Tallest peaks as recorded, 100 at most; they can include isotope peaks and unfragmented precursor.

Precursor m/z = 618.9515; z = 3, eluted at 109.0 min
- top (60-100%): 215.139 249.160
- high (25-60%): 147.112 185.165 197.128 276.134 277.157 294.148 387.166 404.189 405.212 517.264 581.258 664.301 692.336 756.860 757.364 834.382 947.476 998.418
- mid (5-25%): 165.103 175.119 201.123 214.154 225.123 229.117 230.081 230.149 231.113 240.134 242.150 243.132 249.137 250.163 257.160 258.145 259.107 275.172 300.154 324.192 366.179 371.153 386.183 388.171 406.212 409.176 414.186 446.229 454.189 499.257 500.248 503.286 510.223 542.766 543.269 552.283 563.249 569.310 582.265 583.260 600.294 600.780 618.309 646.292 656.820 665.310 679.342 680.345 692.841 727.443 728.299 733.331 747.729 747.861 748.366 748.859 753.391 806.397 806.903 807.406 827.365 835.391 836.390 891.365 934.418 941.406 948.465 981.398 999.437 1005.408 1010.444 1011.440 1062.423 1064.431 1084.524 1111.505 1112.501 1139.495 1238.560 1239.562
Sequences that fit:
- YIQFQIGNYM[Oxidation]ATDM[Oxidation]K	0.99
Mods: oxidation on M10 and oxidation on M14 | Formula: C82H123N19O26S2 | Precursor error: -0.1 ppm | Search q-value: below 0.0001
Peak labels: 249.160 is a2 | 581.258 is y5 | 405.212 is b3 | 294.148 is y2 | 517.264 is y5-CH4SO | 277.157 is b2 | 664.301 is y6-CH4SO | 947.476 is b8-NH3 | 147.112 is y1 | 728.299 is y6 | 680.345 is b5 | 230.149 is y2-CH4SO | 510.223 is y4 | 582.265 is y5 iso1 | 665.310 is y6-CH4SO iso1 | 250.163 is a2 iso1 | 827.365 is y7-CH4SO | 552.283 is b4 | 1111.505 is y10-CH4SO | 1062.423 is y9 | 409.176 is y3 | 891.365 is y7 | 1005.408 is y8 | 406.212 is b3 iso1 | 446.229 is y4-CH4SO | 941.406 is y8-CH4SO | 563.249 is y5-H2O | 1239.562 is y11-CH4SO | 1112.501 is y10-CH4SO iso1
Another precursor seems to contribute: ELVEALDHLTDDEVQK (3+, m/z 618.65): 243.132 is b2 | 275.172 is y2 | 503.286 is y4 | 618.309 is y5 | 834.382 is y7 | 1084.524 is y9

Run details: Experimental condition: organism: Bdellovibrio bacteriovorus; material: cells; extract: whole cell extract; method: Q Exactive, HCD, 120 min gradient. The digesting enzyme was trypsin. The experiment used HCD for fragmentation.